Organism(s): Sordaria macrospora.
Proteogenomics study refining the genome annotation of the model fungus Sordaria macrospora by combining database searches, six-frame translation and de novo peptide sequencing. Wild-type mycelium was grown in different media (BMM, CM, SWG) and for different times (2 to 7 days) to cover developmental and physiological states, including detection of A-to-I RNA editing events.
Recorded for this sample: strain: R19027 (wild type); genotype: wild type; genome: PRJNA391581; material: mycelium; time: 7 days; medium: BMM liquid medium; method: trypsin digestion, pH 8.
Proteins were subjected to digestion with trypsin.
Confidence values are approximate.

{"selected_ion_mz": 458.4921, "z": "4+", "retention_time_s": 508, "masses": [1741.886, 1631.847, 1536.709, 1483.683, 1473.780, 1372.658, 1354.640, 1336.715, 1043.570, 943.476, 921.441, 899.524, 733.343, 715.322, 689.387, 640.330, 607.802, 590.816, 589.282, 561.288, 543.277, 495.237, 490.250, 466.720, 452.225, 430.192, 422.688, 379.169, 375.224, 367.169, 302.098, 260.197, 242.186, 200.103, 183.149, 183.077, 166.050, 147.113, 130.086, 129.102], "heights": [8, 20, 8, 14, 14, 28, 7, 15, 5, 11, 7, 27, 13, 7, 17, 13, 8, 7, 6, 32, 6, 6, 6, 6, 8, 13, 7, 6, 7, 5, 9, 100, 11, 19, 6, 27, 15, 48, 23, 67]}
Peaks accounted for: y1 (147.113); y2 (260.197); y3 (375.224); y4 (490.250); y5 (561.288); y6 (689.387); y8 (899.524); y10 (1043.570); y11^2 (590.816); y13 (1336.715); y14 (1473.780); y16 (1631.847); b2 (200.103); b5 (495.237); b10^2 (466.720); y1-H2O (129.102); y1-NH3 (130.086); y2-H2O (242.186); y5-H2O (543.277); y17-H2O (1741.886); b2-NH3 (183.077); internal ADD (302.098); internal HGSP (379.169); internal KADD (430.192); internal PLKADD (640.330)
Peptide candidates: {"AQGTHGVHGSPLKADDIK": "99%"}
Mods: none
Monoisotopic mass: 1829.9384 Da
Error: +0.5 ppm
Backbone bonds with an ion: 12 of 17
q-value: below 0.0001
Source protein: Transketolase (SMACR_04018, A0A8S8ZPE7)